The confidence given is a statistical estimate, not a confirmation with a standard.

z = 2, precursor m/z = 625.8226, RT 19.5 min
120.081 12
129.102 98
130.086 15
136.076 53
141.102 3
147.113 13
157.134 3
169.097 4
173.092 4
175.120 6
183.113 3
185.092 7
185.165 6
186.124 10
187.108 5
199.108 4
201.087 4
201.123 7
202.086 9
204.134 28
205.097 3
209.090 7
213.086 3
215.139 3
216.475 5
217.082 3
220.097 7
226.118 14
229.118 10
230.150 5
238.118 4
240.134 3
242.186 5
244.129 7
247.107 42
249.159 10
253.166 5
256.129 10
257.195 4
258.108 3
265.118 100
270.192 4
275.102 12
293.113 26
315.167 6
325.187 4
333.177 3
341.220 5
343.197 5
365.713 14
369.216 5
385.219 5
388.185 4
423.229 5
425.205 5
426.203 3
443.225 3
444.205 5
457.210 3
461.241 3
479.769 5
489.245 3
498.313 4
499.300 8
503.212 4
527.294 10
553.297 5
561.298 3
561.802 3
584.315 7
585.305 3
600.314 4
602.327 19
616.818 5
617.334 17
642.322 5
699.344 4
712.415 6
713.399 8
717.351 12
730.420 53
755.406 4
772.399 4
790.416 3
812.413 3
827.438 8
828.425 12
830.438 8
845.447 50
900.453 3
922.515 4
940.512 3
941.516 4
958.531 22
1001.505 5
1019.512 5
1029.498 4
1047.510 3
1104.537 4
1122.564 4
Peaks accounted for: 129.102 (y1-H2O+); 130.086 (y1-NH3+); 136.076 (Imm-Y); 147.113 (y1+); 186.124 (y2-H2O+); 187.108 (y2-NH3+); 201.123 (internal-ID-CO); 204.134 (y2+); 229.118 (internal-ID); 258.108 (internal-QE); 265.118 (a2+); 270.192 (internal-LR); 275.102 (b2-H2O+); 293.113 (b2+); 315.167 (y3-H2O+); 333.177 (y3+); 365.713 (y6++); 385.219 (internal-DLR); 388.185 (b3-H2O+); 423.229 (y7++); 443.225 (y4-H2O+); 444.205 (y4-NH3+); 479.769 (y8++); 503.212 (b4-H2O+); 527.294 (internal-LRQE); 561.298 (y9++); 561.802 (y9++ iso1); 600.314 (y5-NH3+); 616.818 (precursor-H2O++); 617.334 (y5+); 712.415 (y6-H2O+); 713.399 (y6-NH3+); 730.420 (y6+); 772.399 (b6-H2O+); 790.416 (b6+); 827.438 (y7-H2O+); 828.425 (y7-NH3+); 845.447 (y7+); 900.453 (b7-H2O+); 940.512 (y8-H2O+); 958.531 (y8+); 1019.512 (a8+); 1029.498 (b8-H2O+); 1047.510 (b8+); 1104.537 (b9+)
Shortlist:
#1 EYIDLRQEGK (very high)
PTMs: none; Chemical formula: C54H87N15O19; Mass error: +0.3 ppm; Intensity explained: 66%; Bonds covered: 9 of 9; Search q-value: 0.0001; From protein: 60S ribosomal protein (AA0117_g8317, A0A177DDB0); Neutral mass: 1249.631 Da; Peptide ends: one end was not made by the enzyme

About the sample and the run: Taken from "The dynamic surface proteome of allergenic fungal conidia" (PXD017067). Experimental condition: organism: Alternaria alternata; material: resting conidia. Proteins were cut into peptides with trypsin. Recorded on Q Exactive.